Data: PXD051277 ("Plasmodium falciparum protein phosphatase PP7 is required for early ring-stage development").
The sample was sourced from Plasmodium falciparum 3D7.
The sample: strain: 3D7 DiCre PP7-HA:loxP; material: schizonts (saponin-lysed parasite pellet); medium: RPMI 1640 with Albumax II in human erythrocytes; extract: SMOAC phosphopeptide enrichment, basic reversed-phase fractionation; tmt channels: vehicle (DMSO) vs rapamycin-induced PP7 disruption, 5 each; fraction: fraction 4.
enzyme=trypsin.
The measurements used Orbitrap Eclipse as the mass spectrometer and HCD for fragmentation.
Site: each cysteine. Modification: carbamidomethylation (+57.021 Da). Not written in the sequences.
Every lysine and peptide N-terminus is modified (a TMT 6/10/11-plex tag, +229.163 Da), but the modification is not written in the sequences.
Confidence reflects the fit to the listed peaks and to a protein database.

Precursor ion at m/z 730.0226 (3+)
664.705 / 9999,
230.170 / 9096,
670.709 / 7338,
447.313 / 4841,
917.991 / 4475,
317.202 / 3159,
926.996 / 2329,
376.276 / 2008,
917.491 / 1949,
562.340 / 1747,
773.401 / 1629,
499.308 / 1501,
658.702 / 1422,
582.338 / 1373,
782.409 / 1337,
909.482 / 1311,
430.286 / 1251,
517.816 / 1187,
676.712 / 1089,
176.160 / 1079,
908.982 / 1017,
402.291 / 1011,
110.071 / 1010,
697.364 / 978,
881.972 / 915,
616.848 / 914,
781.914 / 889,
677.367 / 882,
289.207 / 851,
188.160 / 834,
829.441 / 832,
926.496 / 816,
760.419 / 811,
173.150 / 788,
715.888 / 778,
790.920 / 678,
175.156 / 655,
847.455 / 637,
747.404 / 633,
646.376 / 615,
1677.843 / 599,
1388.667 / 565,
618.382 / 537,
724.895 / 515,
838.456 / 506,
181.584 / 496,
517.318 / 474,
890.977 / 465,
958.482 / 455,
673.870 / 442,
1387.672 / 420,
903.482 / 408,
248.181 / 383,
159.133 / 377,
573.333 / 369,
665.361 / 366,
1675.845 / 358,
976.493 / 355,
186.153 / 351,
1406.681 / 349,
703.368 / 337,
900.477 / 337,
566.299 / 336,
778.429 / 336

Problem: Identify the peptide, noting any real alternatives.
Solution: SIS[Phospho]FNS[Phospho]EKDDAK - 99%

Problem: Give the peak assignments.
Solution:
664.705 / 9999 unassigned,
230.170 / 9096 tag ion,
670.709 / 7338 unassigned,
447.313 / 4841 y2,
917.991 / 4475 unassigned,
317.202 / 3159 b1,
926.996 / 2329 unassigned,
376.276 / 2008 y1,
917.491 / 1949 unassigned,
562.340 / 1747 y3,
773.401 / 1629 unassigned,
499.308 / 1501 b3-H3PO4,
658.702 / 1422 unassigned,
582.338 / 1373 y6++,
782.409 / 1337 unassigned,
909.482 / 1311 unassigned,
430.286 / 1251 b2,
517.816 / 1187 y5++,
676.712 / 1089 unassigned,
176.160 / 1079 unassigned,
908.982 / 1017 unassigned,
402.291 / 1011 a2,
110.071 / 1010 unassigned,
697.364 / 978 prec-H3PO4+++,
881.972 / 915 unassigned,
616.848 / 914 y7-H3PO4++,
781.914 / 889 unassigned,
677.367 / 882 y4,
289.207 / 851 a1,
188.160 / 834 unassigned,
829.441 / 832 unassigned,
926.496 / 816 unassigned,
760.419 / 811 b5-H3PO4,
173.150 / 788 unassigned,
715.888 / 778 unassigned,
790.920 / 678 unassigned,
175.156 / 655 unassigned,
847.455 / 637 unassigned,
747.404 / 633 y9-H3PO4++,
646.376 / 615 b4-H3PO4,
1677.843 / 599 unassigned,
1388.667 / 565 unassigned,
618.382 / 537 unassigned,
724.895 / 515 unassigned,
838.456 / 506 unassigned,
181.584 / 496 unassigned,
517.318 / 474 unassigned,
890.977 / 465 unassigned,
958.482 / 455 unassigned,
673.870 / 442 y8-H3PO4++,
1387.672 / 420 unassigned,
903.482 / 408 unassigned,
248.181 / 383 unassigned,
159.133 / 377 unassigned,
573.333 / 369 y6-H2O++,
665.361 / 366 unassigned,
1675.845 / 358 unassigned,
976.493 / 355 unassigned,
186.153 / 351 unassigned,
1406.681 / 349 unassigned,
703.368 / 337 unassigned,
900.477 / 337 unassigned,
566.299 / 336 unassigned,
778.429 / 336 unassigned